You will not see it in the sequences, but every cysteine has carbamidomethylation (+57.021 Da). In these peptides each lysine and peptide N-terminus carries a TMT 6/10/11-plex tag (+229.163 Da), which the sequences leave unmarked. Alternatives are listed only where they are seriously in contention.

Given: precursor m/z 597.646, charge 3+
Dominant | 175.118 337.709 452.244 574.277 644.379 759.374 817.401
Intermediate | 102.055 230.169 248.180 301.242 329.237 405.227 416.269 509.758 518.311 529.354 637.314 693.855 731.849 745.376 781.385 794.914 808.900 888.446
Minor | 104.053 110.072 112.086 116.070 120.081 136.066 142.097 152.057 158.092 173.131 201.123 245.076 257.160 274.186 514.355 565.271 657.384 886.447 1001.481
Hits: {"VSLDEDNDRLMVR": 0.99}
PTMs: only the fixed ones
Elemental formula: C71[13C]4H128N21[15N]O26S
Matched intensity: 78%
Species: Homo sapiens
Measured neutral mass: 1789.916 Da
Annotation:
imm(E)	102.06
imm(M)	104.05
imm(R-NH3)	112.09
y1-NH3	158.09
y1	175.12
SL internal	201.12
cleaved tag	230.17
DE internal	245.08
y2-NH3	257.16
y2	274.19
a1	301.24
b1	329.24
y5^2+	337.71
y3	405.23
b2	416.27
y7^2+	452.24
y8^2+	509.76
y4	518.31
b3	529.35
y9-H2O^2+	565.27
y9^2+	574.28
b9^2+	637.31
b4	644.38
y5-NH3	657.38
b10^2+	693.86
y12^2+	731.85
b11^2+	759.37
y7-NH3	886.45
b6	888.45
y8-NH3	1001.48

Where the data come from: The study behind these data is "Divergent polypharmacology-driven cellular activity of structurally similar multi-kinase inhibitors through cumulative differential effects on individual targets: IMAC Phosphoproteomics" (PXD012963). Material from Homo sapiens was analysed. The sample: strain: NCI-H1155; material: cells; health: lung cancer cell line; dose: 1 µM; time: 3 h; extract: IMAC phosphopeptide enrichment; tmt channels: DMSO vehicle, foretinib, cabozantinib (duplicates each). Proteins were subjected to digestion with trypsin. The instrument in this experiment was Q Exactive.